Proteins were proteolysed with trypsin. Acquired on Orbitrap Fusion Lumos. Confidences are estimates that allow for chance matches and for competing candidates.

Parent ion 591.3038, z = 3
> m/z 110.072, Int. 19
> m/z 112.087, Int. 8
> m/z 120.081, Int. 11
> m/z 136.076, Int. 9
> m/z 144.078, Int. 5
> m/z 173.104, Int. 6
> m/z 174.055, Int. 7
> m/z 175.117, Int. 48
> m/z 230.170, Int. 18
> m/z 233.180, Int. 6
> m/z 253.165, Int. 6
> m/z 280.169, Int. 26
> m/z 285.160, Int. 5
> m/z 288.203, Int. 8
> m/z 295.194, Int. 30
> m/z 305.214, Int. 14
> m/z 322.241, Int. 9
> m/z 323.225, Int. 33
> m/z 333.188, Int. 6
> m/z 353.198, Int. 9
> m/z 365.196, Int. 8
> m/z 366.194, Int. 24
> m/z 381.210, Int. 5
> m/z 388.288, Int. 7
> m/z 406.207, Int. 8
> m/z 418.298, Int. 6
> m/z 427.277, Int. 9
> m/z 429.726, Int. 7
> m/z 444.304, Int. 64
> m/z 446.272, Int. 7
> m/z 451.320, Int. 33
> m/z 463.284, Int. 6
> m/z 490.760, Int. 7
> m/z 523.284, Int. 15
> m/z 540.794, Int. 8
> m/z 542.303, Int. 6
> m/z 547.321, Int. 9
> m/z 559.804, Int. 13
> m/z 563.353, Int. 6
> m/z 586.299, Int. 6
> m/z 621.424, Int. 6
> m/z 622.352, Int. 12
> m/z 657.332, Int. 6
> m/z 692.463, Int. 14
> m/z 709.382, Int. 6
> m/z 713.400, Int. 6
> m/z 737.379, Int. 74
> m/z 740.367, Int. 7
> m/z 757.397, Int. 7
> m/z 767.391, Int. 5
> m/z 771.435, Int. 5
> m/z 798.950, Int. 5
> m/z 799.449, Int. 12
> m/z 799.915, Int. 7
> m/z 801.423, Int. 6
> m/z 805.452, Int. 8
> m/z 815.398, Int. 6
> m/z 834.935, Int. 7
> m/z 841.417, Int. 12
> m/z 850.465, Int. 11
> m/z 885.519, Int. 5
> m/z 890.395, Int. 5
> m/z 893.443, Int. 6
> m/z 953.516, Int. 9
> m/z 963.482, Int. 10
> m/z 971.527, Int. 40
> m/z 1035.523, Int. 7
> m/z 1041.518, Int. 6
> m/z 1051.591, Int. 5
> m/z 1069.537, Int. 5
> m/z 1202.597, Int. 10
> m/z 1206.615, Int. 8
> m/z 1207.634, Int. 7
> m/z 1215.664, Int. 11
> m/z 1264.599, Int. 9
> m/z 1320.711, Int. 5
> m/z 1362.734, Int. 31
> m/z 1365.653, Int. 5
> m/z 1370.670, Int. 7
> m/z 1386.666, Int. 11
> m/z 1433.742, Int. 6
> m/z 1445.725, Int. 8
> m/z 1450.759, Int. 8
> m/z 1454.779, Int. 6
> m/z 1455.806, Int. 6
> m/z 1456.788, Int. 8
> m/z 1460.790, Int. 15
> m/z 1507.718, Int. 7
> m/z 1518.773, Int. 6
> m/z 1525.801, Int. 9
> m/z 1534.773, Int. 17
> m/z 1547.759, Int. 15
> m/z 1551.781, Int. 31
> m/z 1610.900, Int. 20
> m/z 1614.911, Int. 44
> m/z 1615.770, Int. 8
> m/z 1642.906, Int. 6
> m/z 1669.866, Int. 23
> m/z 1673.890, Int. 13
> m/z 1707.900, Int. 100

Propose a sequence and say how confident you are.
(tmtpro)-W(diox)VDLTM(ox)DDIRR, 90%

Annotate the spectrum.
112.087  immonium R-NH3
175.117  y1
280.169  y4++
305.214  tag ion
427.277  y3-NH3
444.304  y3
523.284  b1
542.303  y4-NH3
622.352  b2
657.332  y5-NH3
709.382  a3
737.379  b3
757.397  y6-CH4SO
850.465  b4
971.527  y8-CH4SO
1035.523  y8
1264.599  b8-CH4SO

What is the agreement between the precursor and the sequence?
Against the calculated m/z of 591.3038, the error is 0.0 ppm.